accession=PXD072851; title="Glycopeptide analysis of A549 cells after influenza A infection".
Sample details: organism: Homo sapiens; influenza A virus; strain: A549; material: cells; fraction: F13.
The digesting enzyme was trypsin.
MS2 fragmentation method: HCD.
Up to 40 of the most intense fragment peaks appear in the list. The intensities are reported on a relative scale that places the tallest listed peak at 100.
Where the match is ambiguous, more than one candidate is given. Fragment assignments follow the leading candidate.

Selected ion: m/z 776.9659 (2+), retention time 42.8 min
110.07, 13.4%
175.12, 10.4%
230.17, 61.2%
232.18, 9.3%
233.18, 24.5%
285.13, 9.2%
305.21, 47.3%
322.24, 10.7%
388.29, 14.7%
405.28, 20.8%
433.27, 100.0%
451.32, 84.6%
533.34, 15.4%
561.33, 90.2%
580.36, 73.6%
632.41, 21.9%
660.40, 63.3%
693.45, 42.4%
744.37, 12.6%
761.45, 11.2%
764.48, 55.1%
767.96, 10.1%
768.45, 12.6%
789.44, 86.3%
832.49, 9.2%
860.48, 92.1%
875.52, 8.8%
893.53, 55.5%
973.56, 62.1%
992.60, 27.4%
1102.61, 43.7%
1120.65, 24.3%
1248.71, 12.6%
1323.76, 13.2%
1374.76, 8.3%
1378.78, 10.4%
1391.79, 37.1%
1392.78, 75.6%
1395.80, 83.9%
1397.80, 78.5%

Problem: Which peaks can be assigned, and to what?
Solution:
451.32  y1
580.36  y2
693.45  y3
764.48  y4
893.53  y5
992.60  y6
1120.65  y7
433.27  b1
561.33  b2
660.40  b3
789.44  b4
860.48  b5
973.56  b6
1102.61  b7
875.52  y5-H2O
405.28  a1
533.34  a2
632.41  a3
761.45  a4
832.49  a5
767.96  prec-H2O++
768.45  prec-NH3++
305.21  cleaved tag

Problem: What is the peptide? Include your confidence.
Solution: (tmtpro)-QQVEAIEK(tmtpro)
Estimated probability: 99%

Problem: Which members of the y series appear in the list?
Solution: y1, y2, y3, y4, y5, y6 and y7.

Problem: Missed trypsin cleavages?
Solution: No site was missed.

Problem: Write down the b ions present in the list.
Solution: b1, b2, b3, b4, b5, b6 and b7.

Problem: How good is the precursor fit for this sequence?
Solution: m/z (calc) = 776.9632; error = +3.5 ppm.